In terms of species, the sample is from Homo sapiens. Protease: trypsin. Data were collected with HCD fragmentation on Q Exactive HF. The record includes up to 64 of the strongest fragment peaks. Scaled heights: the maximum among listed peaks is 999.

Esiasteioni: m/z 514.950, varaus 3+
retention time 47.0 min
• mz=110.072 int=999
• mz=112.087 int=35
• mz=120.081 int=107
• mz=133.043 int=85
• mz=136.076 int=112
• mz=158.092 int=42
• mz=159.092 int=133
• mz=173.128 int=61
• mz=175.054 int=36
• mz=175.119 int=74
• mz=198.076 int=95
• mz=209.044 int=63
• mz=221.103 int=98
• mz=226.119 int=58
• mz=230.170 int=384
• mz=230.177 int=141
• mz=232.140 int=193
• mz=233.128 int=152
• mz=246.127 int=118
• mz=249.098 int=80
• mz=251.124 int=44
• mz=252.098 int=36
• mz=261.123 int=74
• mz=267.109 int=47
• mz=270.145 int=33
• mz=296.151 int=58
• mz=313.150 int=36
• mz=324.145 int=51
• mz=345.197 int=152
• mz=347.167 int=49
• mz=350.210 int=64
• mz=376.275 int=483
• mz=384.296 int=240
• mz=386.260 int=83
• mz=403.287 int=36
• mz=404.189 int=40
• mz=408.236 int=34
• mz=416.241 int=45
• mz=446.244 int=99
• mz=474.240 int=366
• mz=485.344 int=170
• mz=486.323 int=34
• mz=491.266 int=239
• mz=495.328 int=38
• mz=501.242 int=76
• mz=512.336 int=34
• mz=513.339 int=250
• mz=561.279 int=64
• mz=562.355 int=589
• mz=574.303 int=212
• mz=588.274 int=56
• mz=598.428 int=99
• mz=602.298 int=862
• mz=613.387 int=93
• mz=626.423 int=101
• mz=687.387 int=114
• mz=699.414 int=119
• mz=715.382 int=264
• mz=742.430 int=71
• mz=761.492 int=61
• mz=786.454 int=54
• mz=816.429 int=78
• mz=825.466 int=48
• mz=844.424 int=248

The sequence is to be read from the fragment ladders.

The precursor ion (m/z 514.950, charge 3+) has a neutral mass of 1541.828 Da.

We read the y series from the C-terminus, starting from water plus a proton (19.018):
y1 376.275: +357.257 = K(+229.16)
y2 562.355: +186.080 = W
y3 699.414: +137.059 = H
Remainder from the last y ion to MH+: 843.42 = residues not identified by this step

Beginning at a proton (1.007), read the b ions from the N-terminus:
b1 345.197: +344.190 = D with the terminal +229.16
b2 474.240: +129.043 = E
b3 602.298: +128.058 = Q
b4 715.382: +113.084 = L/I
b5 844.424: +129.042 = E
Beyond the last b ion, up to the whole peptide (MH+, less water): 680.40 = residues not identified by this step

The peptide comes out as [TMT6plex]-DEQIEHWK[TMT6plex], calculated mass 1541.824 Da. The masses do not tell L from I, so that choice is not read from the ladders.

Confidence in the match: 99%
Peak assignments:
110.072 → imm(H)
159.092 → imm(W)
230.170 → whole tag
249.098 → internal EH-H2O
267.109 → internal EH
296.151 → internal HW-CO
324.145 → internal HW
345.197 → b1
350.210 → y3^2
376.275 → y1
446.244 → a2
474.240 → b2
562.355 → y2
574.303 → a3
602.298 → b3
687.387 → a4
699.414 → y3
715.382 → b4
816.429 → a5
844.424 → b5
Probably co-isolated: [TMT6plex]-GVQVETISPGDGR, 3+, precursor 515.28. Ions: y1 175.119, y2 232.140, y3 347.167, b2 386.260, y4 404.189, y5 501.242, y6 588.274, b4 613.387, b5 742.430